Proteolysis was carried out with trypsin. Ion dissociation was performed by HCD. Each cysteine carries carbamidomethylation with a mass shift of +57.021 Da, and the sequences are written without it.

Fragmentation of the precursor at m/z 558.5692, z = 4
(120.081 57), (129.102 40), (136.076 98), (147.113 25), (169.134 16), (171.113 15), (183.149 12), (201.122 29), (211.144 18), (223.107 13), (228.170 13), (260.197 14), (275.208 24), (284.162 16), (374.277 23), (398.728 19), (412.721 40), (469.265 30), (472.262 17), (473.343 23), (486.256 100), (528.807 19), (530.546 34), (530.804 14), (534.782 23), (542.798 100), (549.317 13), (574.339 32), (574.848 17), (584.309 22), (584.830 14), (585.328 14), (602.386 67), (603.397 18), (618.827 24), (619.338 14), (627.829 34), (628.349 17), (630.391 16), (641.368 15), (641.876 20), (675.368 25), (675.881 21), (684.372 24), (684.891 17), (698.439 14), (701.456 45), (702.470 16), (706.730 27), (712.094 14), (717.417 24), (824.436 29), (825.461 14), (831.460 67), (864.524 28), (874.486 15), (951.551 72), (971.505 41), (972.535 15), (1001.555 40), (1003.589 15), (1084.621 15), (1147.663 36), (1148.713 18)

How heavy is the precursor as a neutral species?
From (m/z − 1.00728) × 4 we get 2230.248 Da.

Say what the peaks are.
147.11: y1, 275.21: y2, 374.28: y3, 473.34: y4, 602.39: y5, 701.46: y6, 864.52: y7, 951.55: y8, 1147.66: y10, 574.34: y10^2, 706.73: y19^3, 211.14: b2, 824.44: b8, 412.72: b8^2, 469.27: b9^2, 542.80: b10^2, 684.37: b13^2, 129.10: y1-18, 675.37: b13-18^2, 183.15: a2, 171.11: internal GI, 228.17: internal VK, 284.16: internal PVS, 120.08: F immonium, 136.08: Y immonium

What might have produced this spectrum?
IPGTNRQGIFPVSYVEVVKK (99%)